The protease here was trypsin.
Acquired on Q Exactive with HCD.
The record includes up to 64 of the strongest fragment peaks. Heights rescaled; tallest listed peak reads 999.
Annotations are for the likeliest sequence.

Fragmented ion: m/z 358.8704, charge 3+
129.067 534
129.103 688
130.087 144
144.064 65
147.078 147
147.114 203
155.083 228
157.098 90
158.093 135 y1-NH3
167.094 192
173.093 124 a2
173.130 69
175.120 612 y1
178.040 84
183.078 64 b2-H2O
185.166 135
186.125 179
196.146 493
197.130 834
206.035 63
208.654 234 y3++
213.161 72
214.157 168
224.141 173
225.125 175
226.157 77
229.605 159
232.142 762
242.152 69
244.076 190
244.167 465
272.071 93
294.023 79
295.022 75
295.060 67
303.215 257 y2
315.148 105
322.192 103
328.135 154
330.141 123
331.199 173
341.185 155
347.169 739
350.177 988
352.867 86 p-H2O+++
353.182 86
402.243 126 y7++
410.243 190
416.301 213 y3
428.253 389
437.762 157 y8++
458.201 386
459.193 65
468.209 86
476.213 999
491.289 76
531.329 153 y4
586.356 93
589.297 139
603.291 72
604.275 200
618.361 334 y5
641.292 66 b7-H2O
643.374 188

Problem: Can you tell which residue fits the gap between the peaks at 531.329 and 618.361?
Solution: Observed difference: 87.032. Matching residue: serine (S). Residue mass: 87.032.

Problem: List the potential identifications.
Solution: EAAGKSN[Deamidated]LKR (0.99)

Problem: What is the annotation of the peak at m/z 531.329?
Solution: At m/z 531.329 the ion is y4, which denotes the last 4 residues (NLKR), charge 1+.

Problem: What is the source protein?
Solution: Aldehyde dehydrogenase 1A1 (ALDH1A1, P00352), residues 256 to 265.

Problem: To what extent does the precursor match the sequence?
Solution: m/z calculated: 358.8683. Resulting error: +6.0 ppm.